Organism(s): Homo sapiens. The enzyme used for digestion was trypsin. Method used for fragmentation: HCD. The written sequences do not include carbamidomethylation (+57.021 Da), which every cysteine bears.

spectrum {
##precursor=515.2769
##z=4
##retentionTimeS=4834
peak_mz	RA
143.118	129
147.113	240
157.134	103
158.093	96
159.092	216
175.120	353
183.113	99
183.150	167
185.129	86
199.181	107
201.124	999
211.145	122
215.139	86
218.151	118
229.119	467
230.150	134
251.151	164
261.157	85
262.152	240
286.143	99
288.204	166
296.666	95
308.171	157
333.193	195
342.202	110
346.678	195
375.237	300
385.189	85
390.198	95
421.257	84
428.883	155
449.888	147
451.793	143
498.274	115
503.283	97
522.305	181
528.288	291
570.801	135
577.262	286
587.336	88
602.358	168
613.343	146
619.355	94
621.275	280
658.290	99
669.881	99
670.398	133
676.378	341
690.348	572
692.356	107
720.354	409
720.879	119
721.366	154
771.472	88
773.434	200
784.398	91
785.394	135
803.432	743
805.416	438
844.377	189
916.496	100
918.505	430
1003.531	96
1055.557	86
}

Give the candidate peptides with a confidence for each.
SGGPHGAGVLGLHLEGPFISR
Probability: 99%

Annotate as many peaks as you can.
158.093 y(1)-NH3 | 175.120 y(1) | 262.152 y(2) | 308.171 internal GLH | 375.237 y(3) | 421.257 internal LGLH | 522.305 y(4) | 528.288 y(9)++ | 570.801 b(13)++ | 587.336 y(17)+++ | 613.343 y(11)++ | 619.355 y(5) | 621.275 b(8) | 669.881 y(12)++ | 676.378 y(6) | 720.354 b(9) | 803.432 y(16)-NH3++ | 805.416 y(7) | 918.505 y(8) | 1003.531 b(12) | 1055.557 y(9)

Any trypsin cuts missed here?
Count: 0.

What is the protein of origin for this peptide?
N-acetylglucosamine-6-phosphate deacetylase (AMDHD2, Q9Y303), residues 129 to 149.

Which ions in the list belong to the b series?
b8, b9, b12 and b13.